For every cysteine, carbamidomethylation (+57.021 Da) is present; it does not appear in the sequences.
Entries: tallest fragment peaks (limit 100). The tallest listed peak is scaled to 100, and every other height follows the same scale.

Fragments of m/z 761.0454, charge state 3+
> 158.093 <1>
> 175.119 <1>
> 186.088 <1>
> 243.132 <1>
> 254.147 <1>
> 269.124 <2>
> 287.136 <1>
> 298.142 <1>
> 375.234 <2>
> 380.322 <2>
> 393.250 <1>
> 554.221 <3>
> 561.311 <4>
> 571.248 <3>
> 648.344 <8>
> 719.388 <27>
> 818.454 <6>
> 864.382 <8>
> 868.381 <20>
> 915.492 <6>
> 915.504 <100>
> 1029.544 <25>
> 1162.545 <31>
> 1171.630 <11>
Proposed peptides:
1. AAANQDPAELEAANPVASWLSR: 0.99
PTMs: none
Chemical formula: C98H153N29O34
Calculated monoisotopic mass: 2280.1135 Da
Share of listed intensity explained: 81%
Backbone bonds with an ion: 11 of 21
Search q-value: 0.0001
Stretches of unproven order: A1-D6, P7-E9, L10-E11, L20-S21
Fragment matches: y8 at 915.50, y6 at 719.39, y9 at 1029.54, b9 at 868.38, y11 at 1171.63, y5 at 648.34, y7 at 818.45, y4 at 561.31, b6 at 571.25, b6-NH3 at 554.22, y3 at 375.23, int AN at 186.09, int EL at 243.13, y1 at 175.12, y1-NH3 at 158.09, int PAE at 298.14

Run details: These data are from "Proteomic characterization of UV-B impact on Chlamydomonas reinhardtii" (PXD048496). The specimen is from Chlamydomonas reinhardtii. Sample conditions: material: cells, membrane-enriched pellet; treatment: control (UV-B blocked); time: 16 h; medium: High Salt Medium. Peptides were produced with trypsin as the protease. What were the spectra measured on? Q Exactive HF.